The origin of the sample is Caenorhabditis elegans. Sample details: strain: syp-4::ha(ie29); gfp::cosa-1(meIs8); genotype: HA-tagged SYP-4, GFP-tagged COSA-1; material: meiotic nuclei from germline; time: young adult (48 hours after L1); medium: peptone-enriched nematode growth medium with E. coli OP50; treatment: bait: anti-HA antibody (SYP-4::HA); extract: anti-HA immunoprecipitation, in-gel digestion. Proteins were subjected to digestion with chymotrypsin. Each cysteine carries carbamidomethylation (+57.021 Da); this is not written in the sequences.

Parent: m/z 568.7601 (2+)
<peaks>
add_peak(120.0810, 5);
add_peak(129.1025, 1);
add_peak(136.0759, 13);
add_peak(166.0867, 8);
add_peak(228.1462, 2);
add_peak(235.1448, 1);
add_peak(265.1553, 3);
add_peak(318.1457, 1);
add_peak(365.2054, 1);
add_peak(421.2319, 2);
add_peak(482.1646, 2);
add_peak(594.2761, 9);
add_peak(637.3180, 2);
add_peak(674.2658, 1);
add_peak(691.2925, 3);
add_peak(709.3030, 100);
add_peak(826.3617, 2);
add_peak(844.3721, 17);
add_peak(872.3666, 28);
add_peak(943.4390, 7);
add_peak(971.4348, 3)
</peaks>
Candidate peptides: {"ARHGGDDYVF": "99%"}
Modifications: none
Molecular formula: C50H69N15O16
Calculated monoisotopic mass: 1135.5047 Da
Explained intensity: 94%
Bonds covered: 6 of 9
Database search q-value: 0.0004
Source protein: Cytochrome c domain-containing protein (cyc-1, Q18853)
Protein positions: 155-164
Taxon: Caenorhabditis elegans
Measured neutral mass: 1135.506 Da
Order taken from the database: A1-R2, G4-D6
Marked peaks:
mz,ion
120.0810,immonium F
136.0759,immonium Y
166.0867,y1
228.1462,b2
265.1553,y2
365.2054,b3
594.2761,b6
691.2925,b7-H2O
709.3030,b7
844.3721,a8
872.3666,b8
943.4390,a9
971.4348,b9